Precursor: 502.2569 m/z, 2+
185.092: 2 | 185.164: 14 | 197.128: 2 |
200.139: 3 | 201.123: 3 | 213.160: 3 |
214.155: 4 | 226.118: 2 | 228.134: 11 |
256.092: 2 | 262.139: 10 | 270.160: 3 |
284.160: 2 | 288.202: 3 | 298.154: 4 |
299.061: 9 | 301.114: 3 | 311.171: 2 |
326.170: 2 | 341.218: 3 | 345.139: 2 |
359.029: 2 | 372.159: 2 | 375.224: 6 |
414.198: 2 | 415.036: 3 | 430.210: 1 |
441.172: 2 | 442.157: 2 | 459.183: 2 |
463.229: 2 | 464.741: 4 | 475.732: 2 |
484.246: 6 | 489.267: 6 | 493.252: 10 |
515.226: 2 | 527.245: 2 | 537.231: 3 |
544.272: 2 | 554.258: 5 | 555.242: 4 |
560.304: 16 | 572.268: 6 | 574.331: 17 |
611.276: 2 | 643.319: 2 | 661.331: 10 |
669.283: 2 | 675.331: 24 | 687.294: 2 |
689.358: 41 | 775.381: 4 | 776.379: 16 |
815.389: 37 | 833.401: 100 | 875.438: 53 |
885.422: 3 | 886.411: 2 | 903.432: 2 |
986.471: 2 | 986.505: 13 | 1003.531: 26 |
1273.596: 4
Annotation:
y2 262.139
y3 375.224
y4 489.267
y5 560.304
y6 675.331
y7 776.379
y8 833.401
b3 228.134
y8-18 815.389
y9-18^2 464.741
b4-18 311.171
b7-18 611.276
a3 200.139
precursor-18^2 493.252
internal DAN 301.114
internal GTDA 345.139
internal DANI 414.198
Hits:
1) GLGTDANIDK (prob. 99%)
Calculated monoisotopic mass: 1002.4982 Da | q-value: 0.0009 | From protein: ATPase family gene 2 protein (AFG2, P32794) | Organism: Saccharomyces cerevisiae

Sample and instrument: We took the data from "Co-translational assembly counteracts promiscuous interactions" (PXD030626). Sampled organism(s): Saccharomyces cerevisiae. Conditions of this sample: material: affinity pull-down eluate. Enzymatic digestion was performed using trypsin. The instrument was Orbitrap Fusion Lumos. The peak lists were processed by MaxQuant, which moves fragments of known charge to their 1+ m/z.